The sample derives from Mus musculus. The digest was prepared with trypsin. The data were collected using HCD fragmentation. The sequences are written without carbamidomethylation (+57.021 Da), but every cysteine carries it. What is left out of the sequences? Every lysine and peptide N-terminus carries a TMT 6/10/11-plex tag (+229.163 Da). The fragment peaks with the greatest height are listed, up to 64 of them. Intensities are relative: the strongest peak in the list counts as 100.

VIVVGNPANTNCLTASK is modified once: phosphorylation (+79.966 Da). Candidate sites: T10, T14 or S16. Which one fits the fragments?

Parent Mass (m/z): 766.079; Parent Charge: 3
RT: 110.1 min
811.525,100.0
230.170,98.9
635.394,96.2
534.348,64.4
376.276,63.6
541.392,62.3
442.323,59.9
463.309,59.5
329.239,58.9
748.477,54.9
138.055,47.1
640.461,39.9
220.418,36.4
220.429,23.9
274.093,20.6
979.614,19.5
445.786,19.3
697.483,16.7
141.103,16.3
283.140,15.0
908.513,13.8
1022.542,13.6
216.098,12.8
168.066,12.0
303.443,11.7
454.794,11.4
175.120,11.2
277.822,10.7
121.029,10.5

T10 is the modified position, so the peptide reads VIVVGNPANT(+79.97)NCLTASK. y4 at 635.394, y5 at 748.477 and y6 at 908.513 can be explained by T10 but not by T14. The evidence from y2 at 463.309, y3 at 534.348 and y4 at 635.394 fits T10 and not S16.

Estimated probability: 0.99
Identified fragments: 230.170 tag ion; 283.140 internal-NPA; 329.239 b1; 376.276 y1; 442.323 b2; 463.309 y2; 534.348 y3; 541.392 b3; 635.394 y4; 640.461 b4; 697.483 b5; 748.477 y5; 811.525 b6; 908.513 y6; 979.614 b8; 1022.542 y7